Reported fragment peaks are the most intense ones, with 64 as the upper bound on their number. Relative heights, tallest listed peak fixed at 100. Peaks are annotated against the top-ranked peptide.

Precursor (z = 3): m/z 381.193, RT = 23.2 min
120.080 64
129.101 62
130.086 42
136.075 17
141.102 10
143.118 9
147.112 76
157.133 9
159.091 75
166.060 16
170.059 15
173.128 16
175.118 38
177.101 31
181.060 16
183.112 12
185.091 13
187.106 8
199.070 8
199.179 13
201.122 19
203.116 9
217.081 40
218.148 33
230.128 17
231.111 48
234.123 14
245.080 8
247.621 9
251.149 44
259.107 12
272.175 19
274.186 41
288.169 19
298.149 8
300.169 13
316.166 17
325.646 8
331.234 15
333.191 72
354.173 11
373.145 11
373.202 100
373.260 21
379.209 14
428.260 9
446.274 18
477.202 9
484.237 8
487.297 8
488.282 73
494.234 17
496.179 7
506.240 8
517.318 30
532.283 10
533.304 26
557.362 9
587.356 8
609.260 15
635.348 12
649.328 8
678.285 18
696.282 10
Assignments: y_1-H2O at 129.101 | y_1-NH3 at 130.086 | y_1 at 147.112 | immonium W at 159.091 | b_4^2 at 247.621 | b_2 at 251.149 | y_2-NH3 at 316.166 | y_2 at 333.191 | b_3 at 379.209 | y_3-H2O at 428.260 | y_3 at 446.274 | b_4-NH3 at 477.202 | b_4 at 494.234 | int HQDD at 496.179 | y_4 at 533.304 | b_5 at 609.260 | b_6-H2O at 678.285 | b_6 at 696.282
Sequence: IHQDDSLWK
Confidence in the match: very strong, 99%
Alternatives: -
Theoretical neutral mass: 1140.5564 Da
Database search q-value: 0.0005
Protein: Condensin complex subunit 1 (dpy-28, Q9U2M1)
Position in protein: 919-927
Protein's organism: Caenorhabditis elegans

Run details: Species sampled: Caenorhabditis elegans. Digestion enzyme: trypsin. For these measurements the instrument was Orbitrap Exploris 480 and fragmentation was done by HCD.